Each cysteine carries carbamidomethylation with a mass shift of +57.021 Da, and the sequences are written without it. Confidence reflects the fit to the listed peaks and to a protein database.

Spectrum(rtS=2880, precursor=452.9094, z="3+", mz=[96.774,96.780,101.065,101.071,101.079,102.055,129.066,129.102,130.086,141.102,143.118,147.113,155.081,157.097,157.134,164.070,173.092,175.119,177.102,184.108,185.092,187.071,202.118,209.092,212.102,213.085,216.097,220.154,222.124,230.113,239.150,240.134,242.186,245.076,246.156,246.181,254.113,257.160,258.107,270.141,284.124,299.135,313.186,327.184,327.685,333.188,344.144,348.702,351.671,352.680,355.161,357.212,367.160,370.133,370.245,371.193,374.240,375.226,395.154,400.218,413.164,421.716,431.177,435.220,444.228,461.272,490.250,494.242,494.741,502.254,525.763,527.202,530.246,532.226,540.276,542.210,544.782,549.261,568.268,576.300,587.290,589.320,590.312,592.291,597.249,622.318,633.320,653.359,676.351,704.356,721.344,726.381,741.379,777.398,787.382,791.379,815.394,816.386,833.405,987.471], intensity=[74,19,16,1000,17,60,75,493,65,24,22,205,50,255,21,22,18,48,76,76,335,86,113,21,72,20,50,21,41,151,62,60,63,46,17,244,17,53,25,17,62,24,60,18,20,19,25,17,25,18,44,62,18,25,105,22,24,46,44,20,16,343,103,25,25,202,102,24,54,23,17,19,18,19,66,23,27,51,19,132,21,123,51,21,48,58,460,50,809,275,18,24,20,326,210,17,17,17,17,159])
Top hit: LKQPGEAGDSQVK
ID confidence: 99%
Chemical formula: C57H97N17O21; Calculated mass: 1355.7045 Da; Precursor mass error: +1.4 ppm; Bond coverage: 11 of 12
Peak identities: 101.071 (Q immonium) | 129.102 (y1-H2O) | 633.320 (y6) | 704.356 (y7) | 246.181 (y2) | 147.113 (y1) | 461.272 (y4) | 987.471 (y10) | 576.300 (y5) | 370.245 (b3) | 130.086 (y1-NH3) | 242.186 (b2) | 357.212 (y3-NH3) | 284.124 (internal-PGE) | 102.055 (E immonium) | 622.318 (y12^2) | 549.261 (y11-H2O^2) | 653.359 (b6) | 355.161 (internal-PGEA) | 258.107 (internal-GEA) | 374.240 (y3) | 494.242 (y10^2) | 327.184 (b6^2) | 352.680 (y7^2) | 833.405 (y8) | 815.394 (y8-H2O)

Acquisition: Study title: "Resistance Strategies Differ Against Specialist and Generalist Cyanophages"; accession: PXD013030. Digested with trypsin. Fragmentation: HCD; instrument: Q Exactive.